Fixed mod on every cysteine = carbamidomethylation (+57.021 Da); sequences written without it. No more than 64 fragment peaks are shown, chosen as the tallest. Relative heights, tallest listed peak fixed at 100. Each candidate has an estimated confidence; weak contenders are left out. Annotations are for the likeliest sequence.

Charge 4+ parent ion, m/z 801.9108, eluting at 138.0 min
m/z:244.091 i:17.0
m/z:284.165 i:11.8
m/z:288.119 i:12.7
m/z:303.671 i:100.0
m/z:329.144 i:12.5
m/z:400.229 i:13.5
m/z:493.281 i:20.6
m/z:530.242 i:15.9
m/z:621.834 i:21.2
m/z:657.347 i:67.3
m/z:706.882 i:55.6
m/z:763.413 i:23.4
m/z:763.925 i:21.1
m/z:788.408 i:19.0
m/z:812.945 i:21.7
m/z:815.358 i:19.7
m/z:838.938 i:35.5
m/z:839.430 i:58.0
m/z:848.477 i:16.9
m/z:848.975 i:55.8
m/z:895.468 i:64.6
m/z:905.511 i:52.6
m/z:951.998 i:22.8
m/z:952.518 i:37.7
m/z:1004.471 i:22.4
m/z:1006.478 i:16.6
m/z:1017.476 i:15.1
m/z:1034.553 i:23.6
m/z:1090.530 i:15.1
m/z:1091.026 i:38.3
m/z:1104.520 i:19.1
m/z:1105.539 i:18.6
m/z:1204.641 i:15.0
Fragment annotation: 530.242 is b_5, 788.408 is y_13(2+), 815.358 is b_8, 838.938 is y_14(2+), 895.468 is y_15(2+), 1034.553 is y_8
Assignment: IAESEPGMWTSILLTNQEAVLDRIENFK, probability 60%
Precursor neutral mass: 3203.614 Da

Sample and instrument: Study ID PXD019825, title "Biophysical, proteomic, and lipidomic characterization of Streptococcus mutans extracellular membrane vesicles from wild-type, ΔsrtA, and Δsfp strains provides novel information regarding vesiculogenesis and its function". Taxonomy: Streptococcus mutans serotype C. Experimental condition: material: cytoplasmic membrane; medium: Terleckyj defined medium; genotype: wild type. Digestion enzyme: trypsin. Spectrometer: Q Exactive HF.